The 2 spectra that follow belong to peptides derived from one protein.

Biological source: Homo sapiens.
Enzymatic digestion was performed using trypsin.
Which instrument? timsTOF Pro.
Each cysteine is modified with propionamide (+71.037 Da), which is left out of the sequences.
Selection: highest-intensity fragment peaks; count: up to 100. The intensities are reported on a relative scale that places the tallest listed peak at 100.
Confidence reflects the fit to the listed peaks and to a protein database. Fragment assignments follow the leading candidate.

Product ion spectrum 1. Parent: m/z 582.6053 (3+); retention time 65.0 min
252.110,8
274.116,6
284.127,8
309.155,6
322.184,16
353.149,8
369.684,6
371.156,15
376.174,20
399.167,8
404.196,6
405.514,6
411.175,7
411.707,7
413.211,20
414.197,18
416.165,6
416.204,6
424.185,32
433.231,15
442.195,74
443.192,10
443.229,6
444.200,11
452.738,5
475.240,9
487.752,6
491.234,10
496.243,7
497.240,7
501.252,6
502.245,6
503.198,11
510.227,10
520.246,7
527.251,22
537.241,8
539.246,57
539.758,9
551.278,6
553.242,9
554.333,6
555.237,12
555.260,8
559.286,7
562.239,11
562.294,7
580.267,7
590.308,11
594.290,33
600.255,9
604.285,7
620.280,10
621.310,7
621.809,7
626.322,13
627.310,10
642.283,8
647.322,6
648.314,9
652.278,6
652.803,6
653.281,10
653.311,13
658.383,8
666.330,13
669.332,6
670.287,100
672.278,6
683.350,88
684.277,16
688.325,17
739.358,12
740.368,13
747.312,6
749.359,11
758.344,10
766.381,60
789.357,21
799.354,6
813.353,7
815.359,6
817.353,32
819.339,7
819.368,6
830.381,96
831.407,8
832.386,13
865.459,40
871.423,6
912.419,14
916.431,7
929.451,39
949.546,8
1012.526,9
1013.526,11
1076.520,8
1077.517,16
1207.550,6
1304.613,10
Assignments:
| m/z | ion |
|---|---|
| 413.211 | y3+ |
| 527.251 | y4+ |
| 626.322 | y5+ |
| 683.350 | y6+ |
| 830.381 | y7+ |
| 929.451 | y8+ |
| 1076.520 | y9+ |
| 1207.550 | y10+ |
| 604.285 | y10++ |
| 1304.613 | y11+ |
| 652.803 | y11++ |
| 688.325 | y12++ |
| 371.156 | b4+ |
| 442.195 | b5+ |
| 539.246 | b6+ |
| 670.287 | b7+ |
| 817.353 | b8+ |
| 916.431 | b9+ |
| 510.227 | y4-NH3+ |
| 666.330 | y6-NH3+ |
| 766.381 | y7-CH4SO+ |
| 813.353 | y7-NH3+ |
| 912.419 | y8-NH3+ |
| 1012.526 | y9-CH4SO+ |
| 353.149 | b4-H2O+ |
| 424.185 | b5-H2O+ |
| 652.278 | b7-H2O+ |
| 799.354 | b8-H2O+ |
| 414.197 | a5+ |
| 789.357 | a8+ |
| 252.110 | int(NH) |
| 475.240 | int(PMFV) |
| 1013.526 | y9-CH4SO+ M+1 |
Candidates:
1. PSADAPMFVM(+15.99)GVNHEK	98%

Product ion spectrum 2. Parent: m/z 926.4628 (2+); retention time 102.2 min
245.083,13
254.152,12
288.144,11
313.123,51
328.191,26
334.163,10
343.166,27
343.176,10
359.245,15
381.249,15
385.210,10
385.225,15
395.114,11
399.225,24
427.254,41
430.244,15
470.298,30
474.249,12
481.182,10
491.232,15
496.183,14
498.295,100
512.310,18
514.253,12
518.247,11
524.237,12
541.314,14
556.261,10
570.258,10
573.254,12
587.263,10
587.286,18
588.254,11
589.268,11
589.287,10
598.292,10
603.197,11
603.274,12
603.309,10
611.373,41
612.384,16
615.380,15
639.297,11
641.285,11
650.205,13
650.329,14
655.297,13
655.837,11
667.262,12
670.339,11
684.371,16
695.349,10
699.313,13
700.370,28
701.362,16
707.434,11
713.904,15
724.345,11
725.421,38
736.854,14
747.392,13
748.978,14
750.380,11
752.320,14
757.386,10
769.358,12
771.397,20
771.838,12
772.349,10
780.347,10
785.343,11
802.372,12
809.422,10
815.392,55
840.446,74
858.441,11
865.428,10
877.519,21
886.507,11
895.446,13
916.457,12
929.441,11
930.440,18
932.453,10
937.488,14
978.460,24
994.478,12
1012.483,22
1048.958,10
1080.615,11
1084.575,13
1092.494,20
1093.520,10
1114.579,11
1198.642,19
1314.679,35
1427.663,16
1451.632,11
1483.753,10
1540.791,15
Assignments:
| m/z | ion |
|---|---|
| 313.123 | y2+ |
| 1012.483 | y8+ |
| 328.191 | b3+ |
| 427.254 | b4+ |
| 498.295 | b5+ |
| 611.373 | b6+ |
| 725.421 | b7+ |
| 840.446 | b8+ |
| 937.488 | b9+ |
| 1084.575 | b10+ |
| 994.478 | y8-H2O+ |
| 470.298 | a5+ |
| 399.225 | int(DIVA) |
| 700.370 | int(PFIDLN) |
Candidates:
1. VDIVAINDPFIDLNYM	99%

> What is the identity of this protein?
Glyceraldehyde-3-phosphate dehydrogenase (GAPDH, P04406).

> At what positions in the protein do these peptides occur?
VDIVAINDPFIDLNYM (28-43), PSADAPMFVMGVNHEK (124-139).

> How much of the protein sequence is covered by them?
32 of 335 residues, which is 10%.